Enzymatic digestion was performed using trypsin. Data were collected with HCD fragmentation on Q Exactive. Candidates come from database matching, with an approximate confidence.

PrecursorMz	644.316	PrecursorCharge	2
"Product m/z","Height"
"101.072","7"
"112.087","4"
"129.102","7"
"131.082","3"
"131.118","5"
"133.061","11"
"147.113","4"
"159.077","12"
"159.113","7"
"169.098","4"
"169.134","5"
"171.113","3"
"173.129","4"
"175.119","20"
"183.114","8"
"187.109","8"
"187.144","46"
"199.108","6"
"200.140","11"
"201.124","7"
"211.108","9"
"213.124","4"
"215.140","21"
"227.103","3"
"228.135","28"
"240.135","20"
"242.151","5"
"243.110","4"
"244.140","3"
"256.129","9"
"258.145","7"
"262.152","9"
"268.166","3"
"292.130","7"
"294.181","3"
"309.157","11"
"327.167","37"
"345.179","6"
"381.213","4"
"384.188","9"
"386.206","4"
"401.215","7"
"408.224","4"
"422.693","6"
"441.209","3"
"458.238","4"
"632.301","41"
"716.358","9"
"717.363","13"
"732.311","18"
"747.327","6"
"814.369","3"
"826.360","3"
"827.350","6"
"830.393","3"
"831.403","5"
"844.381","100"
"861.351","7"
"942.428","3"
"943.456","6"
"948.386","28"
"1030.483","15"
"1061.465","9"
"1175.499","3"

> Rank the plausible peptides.
ASVSVPDSSGPER [0.99]

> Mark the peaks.
112.087 is Imm-R-17 | 131.082 is a2 | 159.077 is b2 | 159.113 is int(SV-28) | 169.098 is int(SV-18) | 175.119 is y1 | 187.109 is int(SV) | 199.108 is int(PE-28) | 227.103 is int(PE) | 240.135 is b3-18 | 258.145 is b3 | 327.167 is b4-18 | 345.179 is b4 | 384.188 is y3-17 | 401.215 is y3 | 422.693 is y8(2+) | 441.209 is y4-17 | 458.238 is y4 | 632.301 is y6 | 747.327 is y7 | 826.360 is y8-18 | 827.350 is y8-17 | 830.393 is b9 | 844.381 is y8 | 943.456 is y9 | 1030.483 is y10

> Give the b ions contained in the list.
b2, b3, b4 and b9.

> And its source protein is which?
Heterogeneous nuclear ribonucleoprotein K (HNRNPK, P61978), residues 74 to 86.

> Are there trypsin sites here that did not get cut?
None were missed.

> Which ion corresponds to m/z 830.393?
That peak, m/z 830.393, is b9: the first 9 residues (ASVSVPDSS), charge 1+.